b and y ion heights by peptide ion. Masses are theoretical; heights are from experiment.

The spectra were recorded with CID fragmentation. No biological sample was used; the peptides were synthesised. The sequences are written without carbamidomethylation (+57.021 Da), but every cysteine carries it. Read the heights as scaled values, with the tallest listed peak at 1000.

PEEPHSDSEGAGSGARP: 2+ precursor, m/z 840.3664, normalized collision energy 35
- {343.209, 20} = y3
- {356.145, 50} = b3
- {400.230, 110} = y4
- {444.712, 30} = y10++
- {487.262, 30} = y5
- {544.284, 100} = y6
- {590.257, 80} = b5
- {614.271, 310} = y13++
- {615.321, 240} = y7
- {662.797, 960} = y14++
- {669.266, 80} = b14++
- {672.342, 410} = y8
- {677.289, 130} = b6
- {704.784, 40} = b15++
- {727.319, 190} = y15++
- {782.835, 850} = b16++
- {791.840, 230} = y16++
- {792.316, 1000} = b7
- {801.385, 160} = y9
- {879.348, 60} = b8
- {888.417, 730} = y10
- {1003.444, 320} = y11
- {1008.391, 170} = b9
- {1065.412, 40} = b10
- {1090.476, 950} = y12
- {1136.449, 60} = b11
- {1193.471, 110} = b12
- {1227.535, 100} = y13
- {1324.588, 730} = y14
- {1408.561, 20} = b15

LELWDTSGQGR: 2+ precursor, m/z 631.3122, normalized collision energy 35
- {232.140, 90} = y2
- {243.134, 420} = b2
- {356.218, 270} = b3
- {360.199, 50} = y3
- {360.667, 10} = y7++
- {417.220, 290} = y4
- {453.707, 30} = y8++
- {504.252, 300} = y5
- {510.249, 690} = y9++
- {542.297, 320} = b4
- {574.770, 60} = y10++
- {605.300, 420} = y6
- {657.324, 180} = b5
- {720.327, 1000} = y7
- {758.372, 150} = b6
- {845.404, 130} = b7
- {902.425, 30} = b8
- {906.406, 920} = y8
- {1019.490, 750} = y9
- {1030.484, 130} = b9
- {1087.505, 30} = b10
- {1148.533, 20} = y10

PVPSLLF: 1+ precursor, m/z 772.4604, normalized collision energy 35
- {279.170, 10} = y2
- {294.181, 10} = b3
- {381.213, 30} = b4
- {392.254, 10} = y3
- {494.297, 180} = b5
- {576.339, 1000} = y5
- {607.381, 640} = b6
- {675.408, 40} = y6

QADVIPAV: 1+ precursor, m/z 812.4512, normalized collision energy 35
- {286.176, 170} = y3
- {315.130, 60} = b3
- {399.260, 190} = y4
- {414.198, 140} = b4
- {527.282, 1000} = b5
- {624.335, 40} = b6
- {695.372, 100} = b7

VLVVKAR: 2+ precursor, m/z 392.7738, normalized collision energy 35
- {175.119, 91} = y1
- {213.160, 515} = b2
- {246.156, 61} = y2
- {286.698, 879} = y5++
- {312.228, 182} = b3
- {343.240, 485} = y6++
- {374.251, 333} = y3
- {411.297, 30} = b4
- {473.319, 576} = y4
- {572.388, 1000} = y5

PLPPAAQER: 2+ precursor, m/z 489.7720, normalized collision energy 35
- {211.144, 40} = b2
- {287.651, 10} = y5++
- {384.704, 1000} = y7++
- {671.347, 20} = y6
- {768.400, 150} = y7

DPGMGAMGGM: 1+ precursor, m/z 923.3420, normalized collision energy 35
- {270.108, 20} = b3
- {395.142, 90} = y4
- {401.149, 20} = b4
- {458.170, 70} = b5
- {466.179, 30} = y5
- {523.200, 180} = y6
- {529.208, 460} = b6
- {654.241, 100} = y7
- {660.248, 1000} = b7
- {711.262, 510} = y8
- {717.269, 570} = b8
- {774.291, 710} = b9
- {808.315, 170} = y9

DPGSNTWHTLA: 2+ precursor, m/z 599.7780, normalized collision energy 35
- {203.139, 10} = y2
- {213.087, 30} = b2
- {270.108, 30} = b3
- {304.187, 20} = y3
- {357.140, 80} = b4
- {441.246, 90} = y4
- {448.188, 40} = b8++
- {471.183, 70} = b5
- {493.738, 40} = y9++
- {498.712, 370} = b9++
- {542.265, 170} = y10++
- {555.254, 1000} = b10++
- {572.231, 120} = b6
- {627.325, 60} = y5
- {728.373, 70} = y6
- {758.310, 60} = b7
- {842.416, 110} = y7
- {895.369, 80} = b8
- {929.448, 50} = y8
- {986.469, 60} = y9
- {996.417, 70} = b9

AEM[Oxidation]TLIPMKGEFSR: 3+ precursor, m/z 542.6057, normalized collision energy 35
- {201.087, 100} = b2
- {348.122, 10} = b3
- {362.193, 20} = y6++
- {409.219, 20} = y3
- {449.170, 10} = b4
- {476.239, 450} = y8++
- {516.267, 20} = b9++
- {532.781, 150} = y9++
- {562.254, 20} = b5
- {589.324, 50} = y10++
- {595.283, 40} = y5
- {609.299, 10} = b11++
- {639.847, 210} = y11++
- {675.338, 30} = b6
- {713.365, 1000} = y12++
- {951.472, 10} = y8